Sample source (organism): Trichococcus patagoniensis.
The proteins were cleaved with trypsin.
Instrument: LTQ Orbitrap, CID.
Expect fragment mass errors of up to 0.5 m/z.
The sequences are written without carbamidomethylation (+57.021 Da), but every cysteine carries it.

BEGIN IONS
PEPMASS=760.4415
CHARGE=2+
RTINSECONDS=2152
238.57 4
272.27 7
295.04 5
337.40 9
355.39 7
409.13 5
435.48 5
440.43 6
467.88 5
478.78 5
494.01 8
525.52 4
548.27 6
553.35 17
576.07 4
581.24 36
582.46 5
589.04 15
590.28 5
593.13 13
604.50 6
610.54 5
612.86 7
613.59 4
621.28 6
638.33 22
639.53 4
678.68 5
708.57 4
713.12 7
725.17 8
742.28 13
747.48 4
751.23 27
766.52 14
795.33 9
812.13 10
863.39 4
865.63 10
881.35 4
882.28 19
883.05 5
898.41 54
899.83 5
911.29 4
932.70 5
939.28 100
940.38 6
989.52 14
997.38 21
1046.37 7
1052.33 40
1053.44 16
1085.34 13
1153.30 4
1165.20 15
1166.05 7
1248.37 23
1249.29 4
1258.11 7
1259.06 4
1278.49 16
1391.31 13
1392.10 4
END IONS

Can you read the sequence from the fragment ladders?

The neutral mass of the precursor (m/z 760.4415, 2+) is 1518.868 Da.

From the C-terminus, the y series, with water plus one proton (19.018) as its origin:
y ion 548.27: +529.25 = residues left unassigned
y ion 882.28: +334.01 = residues left unassigned
y ion 939.28: +57.00 = G
y ion 1052.33: +113.05 = L/I
y ion 1165.20: +112.87 = L/I
y ion 1278.49: +113.29 = L/I
y ion 1391.31: +112.82 = L/I
From: last y ion; to: whole peptide (MH+); difference: 128.57 = K/Q

b ions: N-terminus first, starting mass one proton (1.007):
b ion 581.24: +580.23 = residues left unassigned
b ion 638.33: +57.09 = G
b ion 725.17: +86.84 = S
b ion 812.13: +86.96 = S
b ion 1085.34: +273.21 = a gap that could be C(+57.02) + L/I, or S + W
b ion 1248.37: +163.03 = Y
Interval from the last b ion to the full peptide (MH+ less H2O): 253.50 = a gap that could be P + R

Joining the ladders at b 812.13 and y 548.27: 160.48 = C(+57.02)
Joining the ladders at b 1085.34 and y 548.27: 112.73 = L/I

Reading, N- to C-terminus: (K/Q)LLLLGSSCLY(253.50 Da) (unresolved stretches are given as masses). Each L may be isoleucine.

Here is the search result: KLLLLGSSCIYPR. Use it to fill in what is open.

253.50: PR, 253.154 by calculation
Total: 1518.859 Da calculated, 1518.868 Da from the precursor.

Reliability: 99%
Ions assigned: 548.27 (y4) | 553.35 (a5) | 581.24 (b5) | 621.28 (b6-NH3) | 638.33 (b6) | 639.53 (b6 iso1) | 725.17 (b7) | 751.23 (p-H2O^2+) | 795.33 (y6 or b8-NH3) | 812.13 (b8) | 882.28 (y7) | 939.28 (y8) | 940.38 (y8 iso1) | 1052.33 (y9) | 1053.44 (y9 iso1) | 1085.34 (b10) | 1165.20 (y10) | 1166.05 (y10 iso1) | 1248.37 (b11) | 1249.29 (b11 iso1) | 1278.49 (y11) | 1391.31 (y12)